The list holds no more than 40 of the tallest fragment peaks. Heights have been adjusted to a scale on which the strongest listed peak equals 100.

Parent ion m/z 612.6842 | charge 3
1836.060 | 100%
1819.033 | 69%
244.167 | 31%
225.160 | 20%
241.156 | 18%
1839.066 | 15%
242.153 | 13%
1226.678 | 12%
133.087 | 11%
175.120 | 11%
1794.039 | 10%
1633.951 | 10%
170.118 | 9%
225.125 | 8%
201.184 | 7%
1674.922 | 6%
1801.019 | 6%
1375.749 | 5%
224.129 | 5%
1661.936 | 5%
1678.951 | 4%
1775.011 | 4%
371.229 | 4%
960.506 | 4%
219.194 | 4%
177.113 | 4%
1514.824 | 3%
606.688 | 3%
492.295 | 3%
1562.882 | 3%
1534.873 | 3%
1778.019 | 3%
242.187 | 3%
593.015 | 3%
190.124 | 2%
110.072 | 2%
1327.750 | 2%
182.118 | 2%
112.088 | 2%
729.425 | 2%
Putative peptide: [iTRAQ8plex]-RSPTLGASNRAFVR (very likely)
Mods: an iTRAQ 8-plex tag on the N-terminus
Share of listed intensity explained: 35%
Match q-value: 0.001
Source protein: Myeloperoxidase (MPO, P05164)
Location: 184-197
Order not shown by the fragments: S2-R10, A11-F12
Ions assigned:
1836.060 | 100% prec
1819.033 | 69% unassigned
244.167 | 31% unassigned
225.160 | 20% unassigned
241.156 | 18% unassigned
1839.066 | 15% unassigned
242.153 | 13% unassigned
1226.678 | 12% unassigned
133.087 | 11% unassigned
175.120 | 11% y1
1794.039 | 10% unassigned
1633.951 | 10% a13
170.118 | 9% unassigned
225.125 | 8% unassigned
201.184 | 7% unassigned
1674.922 | 6% unassigned
1801.019 | 6% unassigned
1375.749 | 5% y13
224.129 | 5% unassigned
1661.936 | 5% b13
1678.951 | 4% unassigned
1775.011 | 4% unassigned
371.229 | 4% unassigned
960.506 | 4% y9-NH3
219.194 | 4% unassigned
177.113 | 4% unassigned
1514.824 | 3% unassigned
606.688 | 3% prec-H2O+++
492.295 | 3% y4
1562.882 | 3% b12
1534.873 | 3% a12
1778.019 | 3% unassigned
242.187 | 3% unassigned
593.015 | 3% unassigned
190.124 | 2% unassigned
110.072 | 2% unassigned
1327.750 | 2% b10-NH3
182.118 | 2% unassigned
112.088 | 2% immonium R-NH3
729.425 | 2% b4-NH3

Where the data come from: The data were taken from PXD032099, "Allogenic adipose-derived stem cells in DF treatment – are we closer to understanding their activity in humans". Sampled organism(s): Homo sapiens. The sample: material: wound scraping; clinical group: neuropathic diabetic foot ulcer. Cleaved with trypsin. MS instrument: Q Exactive. Processing: isotope clusters collapsed and converted to charge 1; other peaks left as measured.